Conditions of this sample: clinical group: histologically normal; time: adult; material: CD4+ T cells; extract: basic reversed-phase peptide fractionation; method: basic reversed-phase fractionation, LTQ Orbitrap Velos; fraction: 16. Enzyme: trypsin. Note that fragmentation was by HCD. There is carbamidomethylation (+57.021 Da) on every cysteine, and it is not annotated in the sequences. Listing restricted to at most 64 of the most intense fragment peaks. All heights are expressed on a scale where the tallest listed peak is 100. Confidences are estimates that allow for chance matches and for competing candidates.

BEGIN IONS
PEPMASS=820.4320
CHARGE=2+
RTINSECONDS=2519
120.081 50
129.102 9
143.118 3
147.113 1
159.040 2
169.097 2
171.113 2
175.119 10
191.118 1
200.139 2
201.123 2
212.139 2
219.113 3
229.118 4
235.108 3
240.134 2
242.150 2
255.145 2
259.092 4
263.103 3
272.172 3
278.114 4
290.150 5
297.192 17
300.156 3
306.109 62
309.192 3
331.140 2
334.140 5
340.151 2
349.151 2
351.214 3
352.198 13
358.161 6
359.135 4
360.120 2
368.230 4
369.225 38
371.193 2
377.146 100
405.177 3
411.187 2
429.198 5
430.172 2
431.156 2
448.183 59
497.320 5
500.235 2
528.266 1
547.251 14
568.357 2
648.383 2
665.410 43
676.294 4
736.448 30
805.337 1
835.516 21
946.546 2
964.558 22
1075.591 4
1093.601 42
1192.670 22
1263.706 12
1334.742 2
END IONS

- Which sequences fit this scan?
  (carb)-DFAAVEEVAPAKPPR, probability 99%

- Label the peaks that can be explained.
  Imm-F 120.081, internal-AV-CO 143.118, b1 159.040, internal-AP 169.097, internal-AV 171.113, y1 175.119, internal-FA-CO 191.118, internal-AK 200.139, internal-VE-CO 201.123, internal-FA 219.113, internal-VE 229.118, internal-APA 240.134, internal-AAV 242.150, y2-NH3 255.145, internal-EE 259.092, y2 272.172, a2 278.114, internal-FAA 290.150, internal-PAK 297.192, internal-AVE 300.156, b2 306.109, internal-VEE-H2O 340.151, a3 349.151, y3-H2O 351.214, y3-NH3 352.198, internal-VEE 358.161, b3-H2O 359.135, internal-APAK 368.230, y3 369.225, internal-AAVE 371.193, b3 377.146, internal-AVEE 429.198, b4-H2O 430.172, b4 448.183, y4 497.320, b5 547.251, y5 568.357, y6-NH3 648.383, y6 665.410, b6 676.294, y7 736.448, b7 805.337, y8 835.516, y9-H2O 946.546, y9 964.558, y10-H2O 1075.591, y10 1093.601, y11 1192.670, y12 1263.706, y13 1334.742

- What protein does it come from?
  WD repeat-containing protein 44 (WDR44, Q5JSH3), residues 202 to 216.

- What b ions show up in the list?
  b1, b2, b3, b4, b5, b6 and b7.

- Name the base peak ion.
  mz=377.146; ion=b3; description=the first 3 residues (DFA), charge 1+

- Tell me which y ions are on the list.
  y1, y2, y3, y4, y5, y6, y7, y8, y9, y10, y11, y12 and y13.